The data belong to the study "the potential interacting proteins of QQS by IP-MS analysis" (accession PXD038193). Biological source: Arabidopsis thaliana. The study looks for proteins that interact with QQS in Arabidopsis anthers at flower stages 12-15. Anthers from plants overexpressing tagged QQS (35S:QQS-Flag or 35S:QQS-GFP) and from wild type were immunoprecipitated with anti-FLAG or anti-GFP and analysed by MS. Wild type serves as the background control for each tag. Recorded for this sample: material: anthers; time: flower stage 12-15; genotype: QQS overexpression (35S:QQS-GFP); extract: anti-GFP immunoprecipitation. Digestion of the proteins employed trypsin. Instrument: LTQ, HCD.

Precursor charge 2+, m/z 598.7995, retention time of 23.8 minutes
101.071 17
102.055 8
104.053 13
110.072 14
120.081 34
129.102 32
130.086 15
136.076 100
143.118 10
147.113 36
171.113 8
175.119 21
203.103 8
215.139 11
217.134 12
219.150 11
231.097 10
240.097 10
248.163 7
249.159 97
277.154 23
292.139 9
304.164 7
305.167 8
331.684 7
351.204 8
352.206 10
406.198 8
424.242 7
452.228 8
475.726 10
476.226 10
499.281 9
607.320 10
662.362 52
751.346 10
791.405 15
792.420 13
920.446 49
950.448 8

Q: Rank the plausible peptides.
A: YIEEPLYNR
Reliability: 0.99

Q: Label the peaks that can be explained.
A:
ion	m/z
y1	175.12
y3	452.23
y5	662.36
y5^2+	331.68
y6	791.41
y7	920.45
b2	277.15
b3	406.20
a2	249.16
imm. E	102.06
imm. Y	136.08

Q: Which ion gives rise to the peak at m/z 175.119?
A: What appears at m/z 175.119 is y1, namely the last residue (R), charge 1+.

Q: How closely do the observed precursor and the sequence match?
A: Against the calculated m/z of 598.8009, the error is -2.4 ppm.